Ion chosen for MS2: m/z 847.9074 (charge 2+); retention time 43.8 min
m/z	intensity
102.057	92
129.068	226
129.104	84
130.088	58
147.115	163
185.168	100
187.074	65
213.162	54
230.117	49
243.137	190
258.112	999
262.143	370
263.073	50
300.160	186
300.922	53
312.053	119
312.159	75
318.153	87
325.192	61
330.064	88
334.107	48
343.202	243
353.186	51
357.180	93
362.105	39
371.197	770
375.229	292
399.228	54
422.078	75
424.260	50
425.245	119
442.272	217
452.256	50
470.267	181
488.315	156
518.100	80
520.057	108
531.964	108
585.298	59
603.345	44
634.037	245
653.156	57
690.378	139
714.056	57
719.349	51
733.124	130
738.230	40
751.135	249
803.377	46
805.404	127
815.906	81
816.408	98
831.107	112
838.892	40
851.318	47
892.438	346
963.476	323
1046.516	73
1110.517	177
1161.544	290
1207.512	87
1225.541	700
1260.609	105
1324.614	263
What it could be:
#1 AGELVDM[Oxidation]ASDSDIIDK - 99%
Elemental formula: C69H115N17O30S
Monoisotopic mass: 1693.7716 Da
Precursor error: +16.9 ppm
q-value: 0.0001
Organism: Carnobacterium maltaromaticum
Neutral mass: 1693.800 Da
Order taken from the database: A1-G2
Annotation: 147.115 y(1), 262.143 y(2), 375.229 y(3), 488.315 y(4), 603.345 y(5), 690.378 y(6), 805.404 y(7), 892.438 y(8), 963.476 y(9), 1110.517 y(10), 1225.541 y(11), 1324.614 y(12), 719.349 y(13)²⁺, 129.068 b(2), 258.112 b(3), 371.197 b(4), 470.267 b(5), 585.298 b(6), 129.104 y(1)-H2O, 130.088 y(1)-NH3, 1046.516 y(10)-CH4SO, 1161.544 y(11)-CH4SO, 1260.609 y(12)-CH4SO, 803.377 y(15)-H2O²⁺, 353.186 b(4)-H2O, 452.256 b(5)-H2O, 230.117 a(3), 343.202 a(4), 442.272 a(5), 815.906 precursor-CH4SO²⁺, 838.892 precursor-H2O²⁺, 185.168 internal LV-CO, 187.074 internal GE, 213.162 internal LV, 243.137 internal EL, 263.073 internal DM[Oxidation], 300.160 internal GEL, 399.228 internal GELV, 102.057 E immonium, 816.408 precursor-CH4SO²⁺+i

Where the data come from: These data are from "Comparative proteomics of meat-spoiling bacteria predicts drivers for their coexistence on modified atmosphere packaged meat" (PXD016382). Sample details: material: bacterial cells; medium: meat simulation medium; time: exponential growth phase. Proteins were digested with trypsin. Instrument: Q Exactive HF-X; fragmentation: HCD.